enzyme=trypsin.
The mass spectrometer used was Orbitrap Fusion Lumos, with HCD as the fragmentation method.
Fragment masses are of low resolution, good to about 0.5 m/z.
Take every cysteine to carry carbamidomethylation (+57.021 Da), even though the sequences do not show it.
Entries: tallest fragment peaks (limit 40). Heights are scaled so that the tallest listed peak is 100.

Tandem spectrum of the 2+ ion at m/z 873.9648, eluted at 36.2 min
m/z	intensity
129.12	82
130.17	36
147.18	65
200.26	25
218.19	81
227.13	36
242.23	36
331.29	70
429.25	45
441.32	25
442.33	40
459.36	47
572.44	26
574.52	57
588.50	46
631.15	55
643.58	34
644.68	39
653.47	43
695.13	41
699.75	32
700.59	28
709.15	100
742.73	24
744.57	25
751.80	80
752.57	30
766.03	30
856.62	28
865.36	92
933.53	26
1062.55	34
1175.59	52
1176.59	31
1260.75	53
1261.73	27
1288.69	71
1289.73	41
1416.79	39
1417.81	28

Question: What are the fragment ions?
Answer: y1-H2O+ = 129.12 | y1+ = 147.18 | y2-H2O+ = 200.26 | y2+ = 218.19 | b2-H2O+ = 227.13 | y3+ = 331.29 | b4-H2O+ = 429.25 | y4-H2O+ = 441.32 | y4+ = 459.36 | y5+ = 572.44 | b10++ = 588.50 | b12++ = 709.15 | p-H2O++ = 865.36 | b8+ = 933.53 | b9+ = 1062.55 | b10+ = 1175.59 | b10+ isotope = 1176.59 | b11+ = 1288.69 | b11+ isotope = 1289.73 | b12+ = 1416.79 | b12+ isotope = 1417.81

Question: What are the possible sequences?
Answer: (+42.01)-SDTTSKRDELIQLAK
Probability correct: 0.99
Alternative assignments: n/a

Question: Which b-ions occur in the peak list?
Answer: b8, b9, b10, b11 and b12.

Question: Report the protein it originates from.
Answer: 14-3-3 domain-containing protein (A0A913XFX7), residues 2 to 16.